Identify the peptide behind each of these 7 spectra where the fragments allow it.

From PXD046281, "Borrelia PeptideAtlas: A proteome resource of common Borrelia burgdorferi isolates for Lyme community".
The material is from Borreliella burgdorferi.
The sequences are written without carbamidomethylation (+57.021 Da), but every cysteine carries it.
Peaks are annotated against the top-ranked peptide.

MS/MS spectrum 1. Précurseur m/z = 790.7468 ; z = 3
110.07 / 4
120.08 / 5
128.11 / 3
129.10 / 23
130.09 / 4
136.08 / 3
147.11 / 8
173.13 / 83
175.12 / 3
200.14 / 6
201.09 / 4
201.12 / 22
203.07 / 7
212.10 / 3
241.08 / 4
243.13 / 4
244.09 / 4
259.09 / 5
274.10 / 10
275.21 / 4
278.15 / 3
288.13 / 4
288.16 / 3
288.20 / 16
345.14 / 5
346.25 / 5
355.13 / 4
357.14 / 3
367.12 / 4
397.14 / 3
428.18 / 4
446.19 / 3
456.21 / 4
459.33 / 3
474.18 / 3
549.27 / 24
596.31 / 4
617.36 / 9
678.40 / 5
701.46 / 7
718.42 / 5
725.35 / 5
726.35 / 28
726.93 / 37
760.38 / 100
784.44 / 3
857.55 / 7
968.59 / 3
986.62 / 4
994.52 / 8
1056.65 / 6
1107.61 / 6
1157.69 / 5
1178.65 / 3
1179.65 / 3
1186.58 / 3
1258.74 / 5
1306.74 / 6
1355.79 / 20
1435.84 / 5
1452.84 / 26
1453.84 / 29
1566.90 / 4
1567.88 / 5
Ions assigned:
m/z 147.11: y1 +K
m/z 275.21: y2 +K
m/z 346.25: y3 +A
m/z 459.33: y4 +I
m/z 701.46: y6 +LE
m/z 857.55: y8 +GV
m/z 1056.65: y10 +AQ
m/z 1157.69: y11 +T
m/z 1258.74: y12 +T
m/z 1355.79: y13 +P
m/z 678.40: y13++
m/z 1452.84: y14 +P
m/z 726.93: y14++
m/z 1566.90: y15 +N
m/z 201.12: b2 +TV
m/z 288.16: b3 +S
m/z 129.10: y1-H2O
m/z 130.09: y1-NH3
m/z 968.59: y9-NH3
m/z 718.42: y14-NH3++
m/z 456.21: b5-H2O
m/z 173.13: a2
m/z 200.14: int. AK
m/z 201.09: int. AE
m/z 203.07: int. SD
m/z 212.10: int. NP
m/z 241.08: int. EE-H2O
m/z 243.13: int. LE
m/z 244.09: int. EN
m/z 259.09: int. EE
m/z 274.10: int. SDA
m/z 345.14: int. SDAA
m/z 596.31: int. PPTTAQ
m/z 1453.84: y14 isotope
m/z 1567.88: y15 isotope
First choice: TVSDAAEENPPTTAQGVLEIAKK as its M+1 isotope
Conf.: 80%
Other candidates: TVSDAAEEN(+0.98)PPTTAQGVLEIAKK, probability 10%
Either deamidation, or the instrument picked a heavier isotope.
Measured neutral mass: 2369.219 Da (M+1 peak)

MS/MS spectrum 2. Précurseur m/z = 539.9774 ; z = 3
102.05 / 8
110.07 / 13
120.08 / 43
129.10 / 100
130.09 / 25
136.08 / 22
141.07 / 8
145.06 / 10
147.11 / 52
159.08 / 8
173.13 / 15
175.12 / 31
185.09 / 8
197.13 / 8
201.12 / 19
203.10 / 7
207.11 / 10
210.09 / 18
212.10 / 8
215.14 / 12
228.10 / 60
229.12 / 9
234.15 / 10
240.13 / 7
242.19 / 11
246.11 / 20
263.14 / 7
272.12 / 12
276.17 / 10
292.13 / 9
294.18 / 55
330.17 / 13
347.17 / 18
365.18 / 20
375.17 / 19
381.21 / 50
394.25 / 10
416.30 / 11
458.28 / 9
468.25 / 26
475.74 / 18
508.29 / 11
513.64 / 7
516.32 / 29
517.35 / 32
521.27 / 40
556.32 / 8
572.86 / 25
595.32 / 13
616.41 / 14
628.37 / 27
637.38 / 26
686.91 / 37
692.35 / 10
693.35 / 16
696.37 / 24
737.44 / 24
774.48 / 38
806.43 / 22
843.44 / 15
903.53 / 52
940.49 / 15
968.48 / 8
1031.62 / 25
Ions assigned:
m/z 175.12: y1 +R
m/z 416.30: y3 +LK
m/z 517.35: y4 +T
m/z 616.41: y5 +V
m/z 774.48: y7 +GT
m/z 903.53: y8 +E
m/z 1031.62: y9 +K
m/z 516.32: y9++
m/z 572.86: y10++ +I
m/z 637.38: y11++ +E
m/z 686.91: y12++ +V
m/z 458.28: y12+++
m/z 737.44: y13++ +T
m/z 843.44: b7
m/z 628.37: y11-H2O++
m/z 330.17: int. TVE
m/z 102.05: immonium E
First choice: (+42.01)-TTVEIKEGTVTLKR as its M+1 isotope
Conf.: 99%
Other candidates: n/a
Matched intensity: 31%; Measured neutral mass: 1616.910 Da (M+1 peak)

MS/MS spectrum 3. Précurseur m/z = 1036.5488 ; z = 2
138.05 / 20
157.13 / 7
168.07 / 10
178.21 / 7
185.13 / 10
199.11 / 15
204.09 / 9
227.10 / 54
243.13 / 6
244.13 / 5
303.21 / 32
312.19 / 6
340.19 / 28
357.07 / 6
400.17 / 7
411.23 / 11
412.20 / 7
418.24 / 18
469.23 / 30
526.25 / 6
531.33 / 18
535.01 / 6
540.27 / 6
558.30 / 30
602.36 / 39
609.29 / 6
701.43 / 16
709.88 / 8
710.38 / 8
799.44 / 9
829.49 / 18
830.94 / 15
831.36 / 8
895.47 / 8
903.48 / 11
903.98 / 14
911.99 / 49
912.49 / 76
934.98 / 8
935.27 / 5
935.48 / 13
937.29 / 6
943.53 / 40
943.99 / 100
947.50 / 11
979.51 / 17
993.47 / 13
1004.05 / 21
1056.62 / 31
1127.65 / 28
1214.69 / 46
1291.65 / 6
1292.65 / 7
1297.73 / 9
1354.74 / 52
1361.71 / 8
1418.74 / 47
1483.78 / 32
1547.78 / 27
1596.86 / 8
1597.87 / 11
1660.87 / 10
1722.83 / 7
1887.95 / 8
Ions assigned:
m/z 303.21: y2 +RK
m/z 418.24: y3 +D
m/z 531.33: y4 +I
m/z 602.36: y5 +A
m/z 701.43: y6 +V
m/z 829.49: y7 +Q
m/z 943.53: y8 +N
m/z 1056.62: y9 +L
m/z 1127.65: y10 +A
m/z 1214.69: y11 +S
m/z 1361.71: y12 +M(+15.99)
m/z 1418.74: y13 +G
m/z 709.88: y13++
m/z 1547.78: y14 +E
m/z 1660.87: y15 +L
m/z 830.94: y15++
m/z 895.47: y16++ +E
m/z 943.99: y17++ +P
m/z 979.51: y18++ +A
m/z 185.13: b2 +IA
m/z 411.23: b4 +PE
m/z 1297.73: y12-CH4SO
m/z 1354.74: y13-CH4SO
m/z 1483.78: y14-CH4SO
m/z 1596.86: y15-CH4SO
m/z 911.99: y17-CH4SO++
m/z 934.98: y17-H2O++
m/z 935.48: y17-NH3++
m/z 947.50: y18-CH4SO++
m/z 157.13: a2
m/z 1004.05: prec-CH4SO++
m/z 199.11: int. PE-CO
m/z 227.10: int. PE
m/z 243.13: int. EL
m/z 340.19: int. PEL
m/z 469.23: int. PELE
m/z 526.25: int. PELEG
m/z 710.38: y13++ isotope
m/z 912.49: y17-CH4SO++ isotope
m/z 1597.87: y15-CH4SO isotope
First choice: IAPELEGM(+15.99)SALNQVAIDRK as its M+1 isotope
Conf.: 99%
Other candidates: n/a
Matched intensity: 82%; Measured neutral mass: 2071.083 Da (M+1 peak)

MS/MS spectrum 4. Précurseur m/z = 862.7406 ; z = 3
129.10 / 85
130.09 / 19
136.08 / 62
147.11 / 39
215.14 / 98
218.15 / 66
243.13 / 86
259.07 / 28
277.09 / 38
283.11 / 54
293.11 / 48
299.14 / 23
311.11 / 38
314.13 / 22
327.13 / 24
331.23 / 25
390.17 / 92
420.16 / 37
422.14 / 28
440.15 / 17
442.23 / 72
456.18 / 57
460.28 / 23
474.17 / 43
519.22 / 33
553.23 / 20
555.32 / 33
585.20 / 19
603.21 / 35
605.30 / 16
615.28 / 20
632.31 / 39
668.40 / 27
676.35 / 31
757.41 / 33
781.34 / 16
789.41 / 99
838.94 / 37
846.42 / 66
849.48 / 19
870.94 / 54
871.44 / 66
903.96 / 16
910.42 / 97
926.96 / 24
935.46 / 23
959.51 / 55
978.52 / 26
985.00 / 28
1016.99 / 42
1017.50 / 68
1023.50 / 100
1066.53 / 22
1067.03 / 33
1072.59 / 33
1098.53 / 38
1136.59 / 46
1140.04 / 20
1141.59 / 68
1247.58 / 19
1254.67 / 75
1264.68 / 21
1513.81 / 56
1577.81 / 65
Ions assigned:
m/z 147.11: y1 +K
m/z 218.15: y2 +A
m/z 331.23: y3 +I
m/z 460.28: y4 +E
m/z 676.35: y6 +SE
m/z 910.42: y8 +SM(+15.99)
m/z 1023.50: y9 +I
m/z 1136.59: y10 +I
m/z 1264.68: y11 +K
m/z 1577.81: y14 +PTD
m/z 789.41: y14++
m/z 870.94: y15++ +Y
m/z 935.46: y16++ +E
m/z 1016.99: y17++ +Y
m/z 1098.53: y18++ +Y
m/z 243.13: b2 +IE
m/z 390.17: b3 +M(+15.99)
m/z 553.23: b4 +Y
m/z 129.10: y1-H2O
m/z 130.09: y1-NH3
m/z 846.42: y8-CH4SO
m/z 959.51: y9-CH4SO
m/z 1072.59: y10-CH4SO
m/z 1513.81: y14-CH4SO
m/z 757.41: y14-CH4SO++
m/z 838.94: y15-CH4SO++
m/z 985.00: y17-CH4SO++
m/z 1066.53: y18-CH4SO++
m/z 781.34: b6-CH4SO
m/z 215.14: a2
m/z 259.07: int. EM(+15.99)-H2O
m/z 277.09: int. EM(+15.99)
m/z 283.11: int. M(+15.99)Y-CO
m/z 293.11: int. YE
m/z 299.14: int. YY-CO
m/z 311.11: int. M(+15.99)Y
m/z 314.13: int. PTD
m/z 327.13: int. YY
m/z 422.14: int. EM(+15.99)Y-H2O
m/z 440.15: int. EM(+15.99)Y
m/z 442.23: int. PTDK
m/z 456.18: int. YYE
m/z 474.17: int. M(+15.99)YY
m/z 555.32: int. PTDKI
m/z 603.21: int. EM(+15.99)YY
m/z 668.40: int. PTDKII
m/z 136.08: immonium Y
m/z 871.44: y15++ isotope
m/z 1017.50: y17++ isotope
m/z 1067.03: y18-CH4SO++ isotope
First choice: IEM(+15.99)YYEYPTDKIISM(+15.99)SEEIAK as its M+1 isotope
Conf.: 99%
Other candidates: n/a
Matched intensity: 84%; Measured neutral mass: 2585.200 Da (M+1 peak)

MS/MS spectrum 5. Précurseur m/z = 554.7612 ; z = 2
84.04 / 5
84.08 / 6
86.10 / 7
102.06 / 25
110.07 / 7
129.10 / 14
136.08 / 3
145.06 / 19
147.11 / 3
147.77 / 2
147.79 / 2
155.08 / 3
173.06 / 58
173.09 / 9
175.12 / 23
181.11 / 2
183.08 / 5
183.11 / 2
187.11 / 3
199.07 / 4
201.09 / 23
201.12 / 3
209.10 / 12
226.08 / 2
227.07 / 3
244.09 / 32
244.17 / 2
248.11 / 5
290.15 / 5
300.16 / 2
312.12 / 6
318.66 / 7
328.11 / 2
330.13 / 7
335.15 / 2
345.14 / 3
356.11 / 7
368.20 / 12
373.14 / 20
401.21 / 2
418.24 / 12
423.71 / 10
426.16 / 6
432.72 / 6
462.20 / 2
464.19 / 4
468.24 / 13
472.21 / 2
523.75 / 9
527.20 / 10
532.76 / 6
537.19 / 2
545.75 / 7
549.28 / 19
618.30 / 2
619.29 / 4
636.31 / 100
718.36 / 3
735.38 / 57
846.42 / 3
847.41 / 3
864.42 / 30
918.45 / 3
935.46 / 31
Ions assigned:
m/z 175.12: y1 +R
m/z 290.15: y2 +D
m/z 418.24: y3 +K
m/z 549.28: y4 +M
m/z 636.31: y5 +S
m/z 318.66: y5++
m/z 735.38: y6 +V
m/z 368.20: y6++
m/z 864.42: y7 +E
m/z 432.72: y7++
m/z 935.46: y8 +A
m/z 468.24: y8++
m/z 401.21: y3-NH3
m/z 618.30: y5-H2O
m/z 619.29: y5-NH3
m/z 718.36: y6-NH3
m/z 846.42: y7-H2O
m/z 847.41: y7-NH3
m/z 423.71: y7-H2O++
m/z 173.09: int. AE-CO
m/z 183.08: int. AE-H2O
m/z 187.11: int. VS
m/z 201.09: int. AE
m/z 300.16: int. AEV
m/z 462.20: int. SMKD
m/z 84.04: immonium E-H2O
m/z 84.08: immonium K-NH3
m/z 102.06: immonium E
First choice: (+42.01)-EAEVSMKDR as its M+2 isotope
Conf.: 99%
Other candidates: n/a
Matched intensity: 60%; Measured neutral mass: 1107.508 Da (M+2 peak)

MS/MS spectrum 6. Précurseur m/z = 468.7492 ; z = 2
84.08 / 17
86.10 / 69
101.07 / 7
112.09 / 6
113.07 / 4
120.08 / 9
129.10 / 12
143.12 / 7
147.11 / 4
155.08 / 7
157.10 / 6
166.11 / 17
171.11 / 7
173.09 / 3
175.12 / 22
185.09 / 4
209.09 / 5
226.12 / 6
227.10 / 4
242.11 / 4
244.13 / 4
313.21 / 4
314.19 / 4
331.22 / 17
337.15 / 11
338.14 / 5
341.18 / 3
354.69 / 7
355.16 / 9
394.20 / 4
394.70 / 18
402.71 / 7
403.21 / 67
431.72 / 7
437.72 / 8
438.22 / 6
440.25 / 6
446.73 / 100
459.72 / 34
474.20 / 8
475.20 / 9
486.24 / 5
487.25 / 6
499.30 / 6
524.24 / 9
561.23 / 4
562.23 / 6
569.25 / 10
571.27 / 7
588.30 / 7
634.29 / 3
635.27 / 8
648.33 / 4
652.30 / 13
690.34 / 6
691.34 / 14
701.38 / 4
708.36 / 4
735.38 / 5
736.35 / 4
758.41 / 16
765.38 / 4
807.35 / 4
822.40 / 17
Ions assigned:
m/z 147.11: y1 +K
m/z 524.24: y4 +EM(+15.99)T
m/z 652.30: y5 +Q
m/z 765.38: y6 +I
m/z 822.40: y7 +G
m/z 171.11: b2 +LG
m/z 129.10: y1-H2O
m/z 588.30: y5-CH4SO
m/z 634.29: y5-H2O
m/z 635.27: y5-NH3
m/z 701.38: y6-CH4SO
m/z 758.41: y7-CH4SO
m/z 143.12: a2
m/z 84.08: immonium K-NH3
m/z 86.10: immonium L/I
m/z 101.07: immonium Q
First choice: LGIQEM(+15.99)TK as its M+1 isotope
Conf.: 99%
Other candidates: n/a
Matched intensity: 28%; Measured neutral mass: 935.484 Da (M+1 peak)

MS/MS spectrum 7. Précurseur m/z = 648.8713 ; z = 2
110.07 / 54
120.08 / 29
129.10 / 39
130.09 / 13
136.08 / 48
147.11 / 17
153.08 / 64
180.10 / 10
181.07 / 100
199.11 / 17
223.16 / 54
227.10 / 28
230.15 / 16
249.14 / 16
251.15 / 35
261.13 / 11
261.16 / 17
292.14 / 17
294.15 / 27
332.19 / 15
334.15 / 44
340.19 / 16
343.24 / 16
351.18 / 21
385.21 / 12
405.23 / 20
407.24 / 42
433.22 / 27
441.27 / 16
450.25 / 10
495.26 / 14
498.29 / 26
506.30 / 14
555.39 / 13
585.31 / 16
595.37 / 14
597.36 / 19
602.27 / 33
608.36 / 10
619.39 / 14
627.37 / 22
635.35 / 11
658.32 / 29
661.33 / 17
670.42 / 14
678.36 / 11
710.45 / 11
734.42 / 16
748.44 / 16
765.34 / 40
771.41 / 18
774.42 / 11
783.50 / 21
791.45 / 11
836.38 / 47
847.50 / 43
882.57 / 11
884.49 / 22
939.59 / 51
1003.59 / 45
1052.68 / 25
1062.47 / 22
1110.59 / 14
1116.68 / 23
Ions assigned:
m/z 147.11: y1 +K
m/z 294.15: y2 +M(+15.99)
m/z 407.24: y3 +L
m/z 506.30: y4 +V
m/z 619.39: y5 +L
m/z 734.42: y6 +D
m/z 847.50: y7 +I
m/z 1003.59: y9 +GV
m/z 1116.68: y10 +I
m/z 129.10: y1-H2O
m/z 130.09: y1-NH3
m/z 230.15: y2-CH4SO
m/z 343.24: y3-CH4SO
m/z 555.39: y5-CH4SO
m/z 670.42: y6-CH4SO
m/z 783.50: y7-CH4SO
m/z 882.57: y8-CH4SO
m/z 939.59: y9-CH4SO
m/z 1052.68: y10-CH4SO
m/z 110.07: immonium H
First choice: (+42.01)-HIGVIDLVLM(+15.99)K as its M+1 isotope
Conf.: 90%
Other candidates: n/a
Matched intensity: 33%; Measured neutral mass: 1295.728 Da (M+1 peak)